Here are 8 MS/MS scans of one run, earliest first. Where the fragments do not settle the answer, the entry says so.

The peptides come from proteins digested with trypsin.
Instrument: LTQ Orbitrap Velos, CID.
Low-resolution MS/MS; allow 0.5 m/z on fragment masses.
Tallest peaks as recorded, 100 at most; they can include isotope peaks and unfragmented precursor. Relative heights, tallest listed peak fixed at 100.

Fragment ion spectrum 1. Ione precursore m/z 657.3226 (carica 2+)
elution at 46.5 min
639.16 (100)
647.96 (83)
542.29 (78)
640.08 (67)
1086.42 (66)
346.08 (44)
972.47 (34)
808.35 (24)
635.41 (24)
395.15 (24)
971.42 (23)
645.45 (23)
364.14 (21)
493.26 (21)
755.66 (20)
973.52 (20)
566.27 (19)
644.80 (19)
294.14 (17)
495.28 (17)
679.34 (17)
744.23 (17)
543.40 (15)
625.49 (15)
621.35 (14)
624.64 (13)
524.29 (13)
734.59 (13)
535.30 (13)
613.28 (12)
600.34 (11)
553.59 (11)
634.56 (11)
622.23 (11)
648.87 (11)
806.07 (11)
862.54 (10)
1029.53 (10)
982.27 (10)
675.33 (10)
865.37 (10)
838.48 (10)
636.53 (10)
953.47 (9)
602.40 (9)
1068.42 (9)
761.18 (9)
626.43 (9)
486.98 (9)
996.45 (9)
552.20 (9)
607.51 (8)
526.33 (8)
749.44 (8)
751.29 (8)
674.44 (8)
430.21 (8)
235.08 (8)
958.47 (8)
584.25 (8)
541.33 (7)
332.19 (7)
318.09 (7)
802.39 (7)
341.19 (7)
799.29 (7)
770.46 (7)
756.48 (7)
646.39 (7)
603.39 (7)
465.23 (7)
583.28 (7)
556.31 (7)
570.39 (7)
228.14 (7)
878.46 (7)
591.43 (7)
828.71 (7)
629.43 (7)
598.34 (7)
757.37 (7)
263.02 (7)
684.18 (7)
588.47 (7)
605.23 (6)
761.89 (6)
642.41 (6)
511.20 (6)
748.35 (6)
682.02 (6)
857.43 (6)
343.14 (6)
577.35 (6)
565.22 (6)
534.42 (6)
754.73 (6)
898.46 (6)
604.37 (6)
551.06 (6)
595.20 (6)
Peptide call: NLDYEIAYGQK - near certain, 98%
Annotation: 228.14: b2 | 332.19: y3 | 343.14: b3 | 495.28: y4 | 566.27: y5 | 600.34: y10++ | 647.96: p-H2O++ | 679.34: y6 | 748.35: b6 | 802.39: b7-NH3 | 808.35: y7 | 953.47: y8-H2O | 971.42: y8 | 982.27: b8 | 1068.42: y9-H2O | 1086.42: y9

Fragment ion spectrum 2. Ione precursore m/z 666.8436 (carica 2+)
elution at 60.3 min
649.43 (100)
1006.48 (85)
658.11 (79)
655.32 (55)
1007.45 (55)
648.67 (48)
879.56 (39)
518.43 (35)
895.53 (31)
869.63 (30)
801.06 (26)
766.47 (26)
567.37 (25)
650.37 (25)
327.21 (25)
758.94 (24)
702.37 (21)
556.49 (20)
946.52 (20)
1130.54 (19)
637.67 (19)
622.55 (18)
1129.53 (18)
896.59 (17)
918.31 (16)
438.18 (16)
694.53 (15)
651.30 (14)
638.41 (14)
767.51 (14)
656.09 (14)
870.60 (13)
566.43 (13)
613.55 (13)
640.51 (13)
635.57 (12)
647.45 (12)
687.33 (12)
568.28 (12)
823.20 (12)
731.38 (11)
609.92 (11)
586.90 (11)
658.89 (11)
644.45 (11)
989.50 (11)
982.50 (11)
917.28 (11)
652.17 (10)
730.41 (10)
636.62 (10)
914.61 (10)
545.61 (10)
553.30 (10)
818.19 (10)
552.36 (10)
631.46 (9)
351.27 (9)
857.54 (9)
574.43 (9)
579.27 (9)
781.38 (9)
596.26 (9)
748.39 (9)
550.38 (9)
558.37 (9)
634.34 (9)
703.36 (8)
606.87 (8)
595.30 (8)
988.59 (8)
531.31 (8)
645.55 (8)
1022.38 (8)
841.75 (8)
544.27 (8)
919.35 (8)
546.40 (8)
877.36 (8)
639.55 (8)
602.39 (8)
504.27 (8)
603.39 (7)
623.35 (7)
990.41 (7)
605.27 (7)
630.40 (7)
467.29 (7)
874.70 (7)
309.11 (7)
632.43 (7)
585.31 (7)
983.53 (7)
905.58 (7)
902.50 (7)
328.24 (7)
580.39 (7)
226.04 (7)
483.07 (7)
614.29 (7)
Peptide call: QVVPQLTESFNA - likely, 80%; else another sequence or form - long shot, 20%
Annotation: 309.11: b3-H2O | 327.21: b3 | 351.27: y3 | 438.18: y4 | 552.36: b5 | 567.37: y5 | 568.28: y5 13C | 647.45: b6-H2O | 658.11: p-H2O++ | 748.39: b7-H2O | 766.47: b7 | 767.51: b7 13C | 781.38: y7 | 895.53: b8 | 896.59: b8 13C | 982.50: b9 | 983.53: b9 13C | 989.50: y9-NH3 | 990.41: y9-NH3 13C | 1006.48: y9 | 1007.45: y9 13C | 1129.53: b10

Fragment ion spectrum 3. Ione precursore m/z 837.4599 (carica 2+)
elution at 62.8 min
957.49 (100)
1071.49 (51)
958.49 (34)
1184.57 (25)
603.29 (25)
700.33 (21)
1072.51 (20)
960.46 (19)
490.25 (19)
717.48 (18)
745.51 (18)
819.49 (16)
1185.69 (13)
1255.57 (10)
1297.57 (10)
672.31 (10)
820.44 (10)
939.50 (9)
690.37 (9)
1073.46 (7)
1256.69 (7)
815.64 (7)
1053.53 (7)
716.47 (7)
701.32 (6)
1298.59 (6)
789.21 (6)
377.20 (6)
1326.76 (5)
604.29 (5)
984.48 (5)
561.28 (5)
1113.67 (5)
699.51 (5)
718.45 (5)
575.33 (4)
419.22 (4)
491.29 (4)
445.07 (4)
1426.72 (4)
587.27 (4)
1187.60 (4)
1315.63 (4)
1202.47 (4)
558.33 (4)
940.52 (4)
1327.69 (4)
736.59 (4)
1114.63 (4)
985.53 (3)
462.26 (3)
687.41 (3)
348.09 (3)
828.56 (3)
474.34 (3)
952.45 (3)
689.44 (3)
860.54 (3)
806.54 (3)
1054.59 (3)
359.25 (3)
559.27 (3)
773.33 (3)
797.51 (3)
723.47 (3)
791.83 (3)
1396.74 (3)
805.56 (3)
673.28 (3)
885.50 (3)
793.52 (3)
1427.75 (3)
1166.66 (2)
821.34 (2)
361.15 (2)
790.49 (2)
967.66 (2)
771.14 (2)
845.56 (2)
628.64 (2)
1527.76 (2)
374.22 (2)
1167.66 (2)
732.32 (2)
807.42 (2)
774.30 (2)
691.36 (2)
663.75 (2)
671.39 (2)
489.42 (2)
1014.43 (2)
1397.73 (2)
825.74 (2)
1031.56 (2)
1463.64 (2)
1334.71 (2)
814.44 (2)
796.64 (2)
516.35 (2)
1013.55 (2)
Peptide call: unknown

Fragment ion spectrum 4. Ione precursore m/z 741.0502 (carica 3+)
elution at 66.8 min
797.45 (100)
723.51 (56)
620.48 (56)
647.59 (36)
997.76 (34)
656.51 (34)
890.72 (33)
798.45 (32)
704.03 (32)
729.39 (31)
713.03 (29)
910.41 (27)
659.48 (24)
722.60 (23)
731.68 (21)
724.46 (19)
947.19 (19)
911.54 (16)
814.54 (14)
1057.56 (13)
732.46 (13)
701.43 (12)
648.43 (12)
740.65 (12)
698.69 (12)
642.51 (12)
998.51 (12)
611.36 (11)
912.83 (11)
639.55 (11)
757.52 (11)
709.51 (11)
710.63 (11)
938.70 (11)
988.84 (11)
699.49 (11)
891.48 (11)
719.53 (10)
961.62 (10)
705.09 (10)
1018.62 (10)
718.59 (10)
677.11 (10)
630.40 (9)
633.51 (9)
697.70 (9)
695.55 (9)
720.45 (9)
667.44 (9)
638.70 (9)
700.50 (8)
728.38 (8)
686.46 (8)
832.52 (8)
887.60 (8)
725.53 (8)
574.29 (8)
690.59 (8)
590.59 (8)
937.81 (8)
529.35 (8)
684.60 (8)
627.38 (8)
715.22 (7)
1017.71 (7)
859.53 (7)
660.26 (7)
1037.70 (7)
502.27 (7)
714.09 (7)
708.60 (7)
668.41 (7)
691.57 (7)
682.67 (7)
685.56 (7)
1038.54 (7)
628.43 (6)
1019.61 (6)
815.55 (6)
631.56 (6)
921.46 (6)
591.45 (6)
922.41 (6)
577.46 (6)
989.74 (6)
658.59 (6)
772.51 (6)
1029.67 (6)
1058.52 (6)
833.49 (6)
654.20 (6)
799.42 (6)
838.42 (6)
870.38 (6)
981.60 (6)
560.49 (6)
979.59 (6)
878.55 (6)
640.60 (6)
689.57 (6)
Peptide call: no confident match

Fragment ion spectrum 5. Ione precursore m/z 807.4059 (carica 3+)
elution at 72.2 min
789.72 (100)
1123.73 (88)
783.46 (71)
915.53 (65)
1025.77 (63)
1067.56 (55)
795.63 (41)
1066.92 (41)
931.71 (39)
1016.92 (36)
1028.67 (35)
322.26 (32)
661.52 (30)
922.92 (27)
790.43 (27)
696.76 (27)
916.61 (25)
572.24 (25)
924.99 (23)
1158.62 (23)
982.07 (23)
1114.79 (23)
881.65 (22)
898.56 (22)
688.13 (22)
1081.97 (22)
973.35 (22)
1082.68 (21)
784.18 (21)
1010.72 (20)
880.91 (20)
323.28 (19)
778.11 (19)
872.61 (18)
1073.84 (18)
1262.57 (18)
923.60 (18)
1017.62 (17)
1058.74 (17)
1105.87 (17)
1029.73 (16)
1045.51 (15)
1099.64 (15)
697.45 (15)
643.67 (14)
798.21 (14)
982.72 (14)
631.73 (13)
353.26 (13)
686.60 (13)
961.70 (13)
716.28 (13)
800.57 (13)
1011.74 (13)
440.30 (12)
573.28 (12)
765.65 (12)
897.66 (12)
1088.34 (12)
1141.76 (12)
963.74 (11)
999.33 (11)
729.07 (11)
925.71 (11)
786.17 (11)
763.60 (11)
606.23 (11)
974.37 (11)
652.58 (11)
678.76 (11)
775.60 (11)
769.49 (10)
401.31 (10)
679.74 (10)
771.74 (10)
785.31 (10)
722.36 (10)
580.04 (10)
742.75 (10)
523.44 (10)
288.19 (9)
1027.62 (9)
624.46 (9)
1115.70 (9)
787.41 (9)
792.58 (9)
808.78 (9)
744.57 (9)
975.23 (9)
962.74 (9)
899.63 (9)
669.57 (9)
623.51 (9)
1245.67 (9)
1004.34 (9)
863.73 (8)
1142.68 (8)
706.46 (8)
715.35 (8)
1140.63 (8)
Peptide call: no peptide assigned

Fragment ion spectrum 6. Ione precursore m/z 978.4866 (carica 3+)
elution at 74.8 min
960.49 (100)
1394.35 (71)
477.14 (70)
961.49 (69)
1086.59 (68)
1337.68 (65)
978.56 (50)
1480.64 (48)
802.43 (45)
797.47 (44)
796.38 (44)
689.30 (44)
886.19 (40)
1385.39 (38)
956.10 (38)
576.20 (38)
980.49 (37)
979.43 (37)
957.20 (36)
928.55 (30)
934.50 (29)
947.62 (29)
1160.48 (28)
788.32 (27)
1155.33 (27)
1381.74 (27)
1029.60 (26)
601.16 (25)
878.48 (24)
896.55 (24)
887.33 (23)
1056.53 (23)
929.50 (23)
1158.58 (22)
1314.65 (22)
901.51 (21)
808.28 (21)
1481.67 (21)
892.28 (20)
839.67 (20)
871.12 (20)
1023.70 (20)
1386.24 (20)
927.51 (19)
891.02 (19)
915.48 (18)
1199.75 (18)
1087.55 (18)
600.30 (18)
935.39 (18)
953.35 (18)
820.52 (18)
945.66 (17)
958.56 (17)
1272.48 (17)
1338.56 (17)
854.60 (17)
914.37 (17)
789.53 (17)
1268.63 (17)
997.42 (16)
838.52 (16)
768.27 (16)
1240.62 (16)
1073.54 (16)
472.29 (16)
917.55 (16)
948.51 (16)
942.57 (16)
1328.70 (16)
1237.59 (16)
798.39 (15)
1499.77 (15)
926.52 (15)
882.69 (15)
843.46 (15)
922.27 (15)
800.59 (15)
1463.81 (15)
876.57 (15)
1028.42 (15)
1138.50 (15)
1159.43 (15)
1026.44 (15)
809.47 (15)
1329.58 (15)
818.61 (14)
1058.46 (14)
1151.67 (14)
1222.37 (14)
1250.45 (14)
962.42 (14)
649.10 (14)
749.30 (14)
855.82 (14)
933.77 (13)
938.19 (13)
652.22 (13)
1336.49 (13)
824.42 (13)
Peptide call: no peptide assigned

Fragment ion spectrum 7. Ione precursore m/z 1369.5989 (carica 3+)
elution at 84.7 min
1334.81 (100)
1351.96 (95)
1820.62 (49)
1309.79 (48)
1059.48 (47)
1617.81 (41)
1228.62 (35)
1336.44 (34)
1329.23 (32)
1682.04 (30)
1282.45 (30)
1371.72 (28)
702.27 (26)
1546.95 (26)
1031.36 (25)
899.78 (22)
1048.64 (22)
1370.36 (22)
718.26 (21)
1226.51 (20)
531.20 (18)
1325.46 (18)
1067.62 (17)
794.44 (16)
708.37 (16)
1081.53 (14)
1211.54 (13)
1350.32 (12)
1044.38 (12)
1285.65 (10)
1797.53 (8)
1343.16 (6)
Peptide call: no peptide assigned

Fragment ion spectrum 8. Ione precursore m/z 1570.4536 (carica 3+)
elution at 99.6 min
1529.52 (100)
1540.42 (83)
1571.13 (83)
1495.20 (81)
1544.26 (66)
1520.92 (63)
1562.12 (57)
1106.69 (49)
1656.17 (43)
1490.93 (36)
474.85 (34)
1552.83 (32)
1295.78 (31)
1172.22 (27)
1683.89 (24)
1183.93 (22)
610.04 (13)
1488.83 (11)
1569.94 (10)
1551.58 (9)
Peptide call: not identified